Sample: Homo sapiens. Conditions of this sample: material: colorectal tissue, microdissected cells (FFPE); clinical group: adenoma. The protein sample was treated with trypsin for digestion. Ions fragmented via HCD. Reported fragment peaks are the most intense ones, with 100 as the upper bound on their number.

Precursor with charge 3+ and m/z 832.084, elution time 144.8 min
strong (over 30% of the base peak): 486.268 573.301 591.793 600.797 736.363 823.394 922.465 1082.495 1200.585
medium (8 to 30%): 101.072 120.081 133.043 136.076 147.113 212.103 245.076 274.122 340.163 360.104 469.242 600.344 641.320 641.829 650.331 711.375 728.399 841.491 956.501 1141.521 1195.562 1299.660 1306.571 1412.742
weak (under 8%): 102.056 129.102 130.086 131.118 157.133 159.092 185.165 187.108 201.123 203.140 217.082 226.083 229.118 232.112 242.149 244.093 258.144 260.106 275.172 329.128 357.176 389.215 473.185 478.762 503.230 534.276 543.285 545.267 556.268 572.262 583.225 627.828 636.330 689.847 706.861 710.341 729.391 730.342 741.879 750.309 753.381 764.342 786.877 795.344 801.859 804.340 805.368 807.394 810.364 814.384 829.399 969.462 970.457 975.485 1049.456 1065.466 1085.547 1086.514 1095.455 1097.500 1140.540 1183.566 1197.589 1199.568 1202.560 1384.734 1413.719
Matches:
1. QTRTLQLDEDVLC[+57.0215]VSYSPNQK (99%)
PTMs: carbamidomethylation on C13; Calculated mass: 2493.2170 Da; Bond coverage: 16 of 20; Protein: WD repeat-containing protein 3 (WDR3, Q9UNX4); Protein positions: 542-562; Species: Homo sapiens; Neutral mass: 2493.230 Da
Fragment assignments: 101.072 is a1, 102.056 is immonium E, 129.102 is y1-H2O, 130.086 is y1-NH3, 133.043 is immonium C(cam), 136.076 is immonium Y, 147.113 is y1, 187.108 is internal VS, 201.123 is internal LD-CO, 212.103 is b2-H2O, 217.082 is internal DE-CO, 229.118 is internal LD, 232.112 is internal C[+57.0215]V-CO, 242.149 is internal LQ, 245.076 is internal DE, 258.144 is y2-NH3, 260.106 is internal C[+57.0215]V, 274.122 is internal LC[+57.0215], 275.172 is y2, 340.163 is internal PNQ, 357.176 is internal QLD, 360.104 is internal DED, 389.215 is y3, 469.242 is y4-NH3, 473.185 is internal LDED, 478.762 is b8^2+, 486.268 is y4, 534.276 is b9-H2O^2+, 543.285 is b9^2+, 556.268 is y5-NH3, 573.301 is y5, 591.793 is b10-H2O^2+, 600.344 is b5, 600.797 is b10^2+, 641.320 is b11-H2O^2+, 650.331 is b11^2+, 711.375 is b6-NH3, 728.399 is b6, 736.363 is y6, 823.394 is y7, 841.491 is b7, 922.465 is y8, 1065.466 is y9-NH3, 1082.495 is y9, 1085.547 is b9, 1200.585 is b10, 1299.660 is b11, 1412.742 is b12